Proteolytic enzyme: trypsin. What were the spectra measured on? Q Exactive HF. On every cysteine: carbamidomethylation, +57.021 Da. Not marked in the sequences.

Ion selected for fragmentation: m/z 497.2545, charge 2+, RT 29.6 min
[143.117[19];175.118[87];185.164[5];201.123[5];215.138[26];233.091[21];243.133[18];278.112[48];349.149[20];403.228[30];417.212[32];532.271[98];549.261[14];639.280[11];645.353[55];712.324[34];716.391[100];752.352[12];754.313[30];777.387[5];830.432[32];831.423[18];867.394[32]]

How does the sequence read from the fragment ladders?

Given a precursor m/z of 497.2545 and a charge of 2+, the neutral mass equals 992.494 Da.

Take water plus a proton (19.018) as the start and read the y series from the C-terminus:
y1 175.118: +156.100 = R
y3 403.228: +228.110 = maybe D + L/I, or E + V, or M + P; order not shown
y4 532.271: +129.043 = E
y5 645.353: +113.082 = L/I
y6 716.391: +71.038 = A
y7 830.432: +114.041 = N
What remains between the final y ion and the whole peptide (MH+)? 163.07 = Y

Take a proton (1.007) as the start and read the b series from the N-terminus:
b2 278.112: +277.105 = maybe N + Y; order not shown
b3 349.149: +71.037 = A

Sequence with mass gaps: YNALE<gap 228.110>R. Mass does not tell L from I, so L stands for either.

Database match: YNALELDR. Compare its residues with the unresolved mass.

Gap 228.110 -> LD (228.111)
The peptide's calculated mass is 992.493 Da.

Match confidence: high, 99%
Peak identities: 175.118 -> y1, 215.138 -> internal-LE-CO, 243.133 -> internal-LE, 278.112 -> b2, 349.149 -> b3, 403.228 -> y3, 532.271 -> y4, 645.353 -> y5, 716.391 -> y6, 830.432 -> y7